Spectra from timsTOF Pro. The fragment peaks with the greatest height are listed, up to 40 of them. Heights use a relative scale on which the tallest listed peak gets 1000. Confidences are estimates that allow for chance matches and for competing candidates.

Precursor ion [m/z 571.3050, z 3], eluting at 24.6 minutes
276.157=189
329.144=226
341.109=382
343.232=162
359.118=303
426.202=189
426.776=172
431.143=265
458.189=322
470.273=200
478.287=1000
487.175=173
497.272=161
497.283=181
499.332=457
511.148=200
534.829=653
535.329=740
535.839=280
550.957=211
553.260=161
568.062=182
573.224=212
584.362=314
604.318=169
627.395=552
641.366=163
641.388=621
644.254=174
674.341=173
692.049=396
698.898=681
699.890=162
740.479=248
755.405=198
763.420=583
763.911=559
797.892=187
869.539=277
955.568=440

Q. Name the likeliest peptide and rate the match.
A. GEEDNVISQIQRPVK
Estimated confidence: near certain, 99%

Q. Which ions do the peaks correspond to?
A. 343.232 -> y3; 499.332 -> y4; 627.395 -> y5; 740.479 -> y6; 955.568 -> y8; 478.287 -> y8^2; 534.829 -> y9^2; 584.362 -> y10^2; 641.388 -> y11^2; 698.898 -> y12^2; 763.420 -> y13^2; 431.143 -> b4; 644.254 -> b6; 329.144 -> int DNV; 341.109 -> int EDN-H2O; 359.118 -> int EDN; 458.189 -> int EDNV; 535.329 -> y9^2+i